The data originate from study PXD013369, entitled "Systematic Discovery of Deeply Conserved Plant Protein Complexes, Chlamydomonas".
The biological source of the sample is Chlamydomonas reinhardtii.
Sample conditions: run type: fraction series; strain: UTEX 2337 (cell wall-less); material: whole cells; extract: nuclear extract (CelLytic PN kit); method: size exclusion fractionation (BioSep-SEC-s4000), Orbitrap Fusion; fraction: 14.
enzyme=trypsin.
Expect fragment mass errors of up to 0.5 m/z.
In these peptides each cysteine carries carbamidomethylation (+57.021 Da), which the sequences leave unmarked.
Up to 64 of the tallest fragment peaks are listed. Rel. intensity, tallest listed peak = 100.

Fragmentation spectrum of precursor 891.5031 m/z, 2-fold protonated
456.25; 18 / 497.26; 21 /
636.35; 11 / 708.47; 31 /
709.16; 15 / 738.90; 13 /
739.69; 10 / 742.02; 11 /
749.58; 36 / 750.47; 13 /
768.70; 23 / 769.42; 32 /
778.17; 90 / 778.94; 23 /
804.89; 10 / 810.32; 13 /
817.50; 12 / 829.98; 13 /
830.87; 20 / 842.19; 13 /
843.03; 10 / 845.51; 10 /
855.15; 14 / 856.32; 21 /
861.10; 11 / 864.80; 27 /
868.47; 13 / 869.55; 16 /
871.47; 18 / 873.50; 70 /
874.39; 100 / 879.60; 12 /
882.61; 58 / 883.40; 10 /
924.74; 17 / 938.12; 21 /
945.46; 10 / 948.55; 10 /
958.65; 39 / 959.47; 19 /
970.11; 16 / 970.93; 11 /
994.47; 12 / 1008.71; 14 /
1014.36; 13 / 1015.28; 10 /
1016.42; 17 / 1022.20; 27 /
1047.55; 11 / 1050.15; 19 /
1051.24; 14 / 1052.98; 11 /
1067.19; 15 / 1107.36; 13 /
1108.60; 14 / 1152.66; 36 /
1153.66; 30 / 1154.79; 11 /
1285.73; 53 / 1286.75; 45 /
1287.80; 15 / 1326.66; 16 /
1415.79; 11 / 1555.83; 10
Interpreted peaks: y(4) (456.25), b(5) (497.26), y(14)(2+) (749.58), y(15)(2+) (778.17), y(16)(2+) (842.19), y(8)-NH3 (868.47), b(9)-H2O (879.60), prec-H2O(2+) (882.61), y(9) (1014.36), y(9) iso1 (1015.28), b(11)-H2O (1108.60), y(12) (1285.73), y(12) iso1 (1286.75), b(13) (1326.66)
Peptide call: VKGPN[Deamidated]GTLEQTLSPLVK [0.65]